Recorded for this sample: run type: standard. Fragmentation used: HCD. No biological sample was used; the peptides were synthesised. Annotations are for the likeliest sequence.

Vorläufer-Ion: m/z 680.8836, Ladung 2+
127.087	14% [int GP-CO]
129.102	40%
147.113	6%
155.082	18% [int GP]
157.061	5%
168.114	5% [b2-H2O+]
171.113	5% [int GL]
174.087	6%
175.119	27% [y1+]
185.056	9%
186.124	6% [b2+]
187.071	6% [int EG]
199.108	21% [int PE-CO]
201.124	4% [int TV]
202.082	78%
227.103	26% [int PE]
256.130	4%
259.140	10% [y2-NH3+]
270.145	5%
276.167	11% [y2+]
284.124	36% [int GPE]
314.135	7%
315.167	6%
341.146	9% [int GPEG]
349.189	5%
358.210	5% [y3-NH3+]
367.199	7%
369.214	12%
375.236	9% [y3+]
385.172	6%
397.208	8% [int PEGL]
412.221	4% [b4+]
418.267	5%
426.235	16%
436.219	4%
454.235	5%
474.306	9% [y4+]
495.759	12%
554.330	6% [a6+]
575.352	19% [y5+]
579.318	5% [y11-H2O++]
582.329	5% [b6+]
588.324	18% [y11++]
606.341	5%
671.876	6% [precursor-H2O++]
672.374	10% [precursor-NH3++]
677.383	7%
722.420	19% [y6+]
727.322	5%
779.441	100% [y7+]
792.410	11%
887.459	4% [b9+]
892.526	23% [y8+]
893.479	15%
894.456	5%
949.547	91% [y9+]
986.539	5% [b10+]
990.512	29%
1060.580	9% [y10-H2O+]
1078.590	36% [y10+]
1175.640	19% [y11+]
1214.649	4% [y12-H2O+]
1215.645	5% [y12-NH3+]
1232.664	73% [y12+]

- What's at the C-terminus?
  Residue: arginine (R).

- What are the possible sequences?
  KGPEGLGFTVVTR - high

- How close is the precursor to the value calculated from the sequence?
  The error is +1.2 ppm relative to the theoretical m/z of 680.8828.